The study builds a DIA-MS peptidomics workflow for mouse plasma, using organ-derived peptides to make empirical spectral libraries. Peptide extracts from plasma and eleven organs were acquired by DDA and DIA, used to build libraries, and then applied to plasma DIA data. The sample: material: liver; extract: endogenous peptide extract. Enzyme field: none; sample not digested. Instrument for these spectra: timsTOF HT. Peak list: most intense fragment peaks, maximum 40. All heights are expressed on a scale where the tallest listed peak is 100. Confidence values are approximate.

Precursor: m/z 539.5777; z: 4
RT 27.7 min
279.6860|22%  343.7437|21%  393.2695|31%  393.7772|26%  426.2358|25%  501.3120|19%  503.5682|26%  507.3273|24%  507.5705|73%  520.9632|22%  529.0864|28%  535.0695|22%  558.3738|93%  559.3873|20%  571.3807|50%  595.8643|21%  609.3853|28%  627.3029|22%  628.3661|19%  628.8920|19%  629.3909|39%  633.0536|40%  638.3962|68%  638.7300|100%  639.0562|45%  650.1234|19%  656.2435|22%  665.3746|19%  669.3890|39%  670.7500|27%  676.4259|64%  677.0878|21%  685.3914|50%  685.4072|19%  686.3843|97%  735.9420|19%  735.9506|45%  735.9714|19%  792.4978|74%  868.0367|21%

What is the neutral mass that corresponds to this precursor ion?
Result 2154.282 Da; calc: (m/z − 1.00728) × 4.

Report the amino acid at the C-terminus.
Valine (V).

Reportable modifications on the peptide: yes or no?
Yes - acetylation on the N-terminus.

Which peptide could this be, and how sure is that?
1. [Acetyl]-SLSNKLTLDKLDVKGKRVV | confident, 99%

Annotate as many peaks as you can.
558.3738 [y5] | 279.6860 [y5^2+] | 343.7437 [y6^2+] | 393.2695 [y7^2+] | 507.3273 [y9^2+] | 571.3807 [y10^2+] | 628.8920 [y11^2+] | 735.9506 [y13^2+] | 792.4978 [y14^2+] | 609.3853 [y16^3+] | 638.3962 [y17^3+] | 685.3914 [b6] | 628.3661 [b11^2+] | 676.4259 [y12-H2O^2+] | 535.0695 [prec-H2O^4+] | 638.7300 [y17^3+ isotope]

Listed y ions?
y5, y6, y7, y9, y10, y11, y13, y14, y16 and y17.

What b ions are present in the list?
b6 and b11.